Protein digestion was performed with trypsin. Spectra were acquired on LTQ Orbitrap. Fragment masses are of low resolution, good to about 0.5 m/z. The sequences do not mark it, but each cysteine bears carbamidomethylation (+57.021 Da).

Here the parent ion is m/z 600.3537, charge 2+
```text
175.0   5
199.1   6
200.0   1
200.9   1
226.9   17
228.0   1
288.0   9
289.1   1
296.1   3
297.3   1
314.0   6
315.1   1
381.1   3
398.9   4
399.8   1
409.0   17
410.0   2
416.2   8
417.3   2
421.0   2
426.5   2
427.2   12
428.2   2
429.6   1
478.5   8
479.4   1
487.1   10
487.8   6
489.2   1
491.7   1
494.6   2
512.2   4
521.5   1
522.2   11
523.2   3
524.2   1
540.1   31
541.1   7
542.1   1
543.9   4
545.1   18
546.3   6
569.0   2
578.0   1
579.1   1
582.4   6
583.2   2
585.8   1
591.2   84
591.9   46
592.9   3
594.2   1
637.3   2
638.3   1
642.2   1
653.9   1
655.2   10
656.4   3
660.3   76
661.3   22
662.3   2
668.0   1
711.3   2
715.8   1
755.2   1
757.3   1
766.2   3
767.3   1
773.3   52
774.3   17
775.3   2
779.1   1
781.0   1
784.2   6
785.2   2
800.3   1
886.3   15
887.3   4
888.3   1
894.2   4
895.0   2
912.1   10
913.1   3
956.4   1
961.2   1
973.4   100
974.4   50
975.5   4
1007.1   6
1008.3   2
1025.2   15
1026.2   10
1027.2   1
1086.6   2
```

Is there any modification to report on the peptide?
Negative.

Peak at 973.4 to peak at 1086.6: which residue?
Observed 113.2, residue mass 113.1, matched to leucine or isoleucine (L/I).

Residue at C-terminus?
Arginine, R.

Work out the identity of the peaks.
y8: 973.4
p-H2O(2+): 591.2
y5: 660.3
y6: 773.3
y8 isotope: 974.4
b5: 540.1
y5 isotope: 661.3
y4: 545.1
b4-H2O: 409.0
b2: 226.9
y6 isotope: 774.3
b9: 1025.2
y7: 886.3
b4: 427.2
b5-H2O: 522.2
y8(2+): 487.1
b8: 912.1
b9 isotope: 1026.2
b6: 655.2
y2: 288.0
y3: 416.2
b5 isotope: 541.1
b3: 314.0
a2: 199.1
b7: 784.2
y4 isotope: 546.3
y1: 175.0
a5: 512.2
y9(2+): 543.9
y7 isotope: 887.3
b5-H2O isotope: 523.2
b3-H2O: 296.1
b7-H2O: 766.2
b8 isotope: 913.1
b4-H2O isotope: 410.0
b4 isotope: 428.2
y9: 1086.6
b7 isotope: 785.2
y3 isotope: 417.3
b7-H2O isotope: 767.3

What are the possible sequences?
- ILSLLDEQLR (0.99)

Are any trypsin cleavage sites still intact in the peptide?
Count: 0.

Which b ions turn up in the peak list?
b2, b3, b4, b5, b6, b7, b8 and b9.

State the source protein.
Outer membrane protein assembly factor BamC (bamC, A0A7X2LAC6, Ralstonia pickettii), residues 389 to 398 (not unique: other genes encoding it, 1).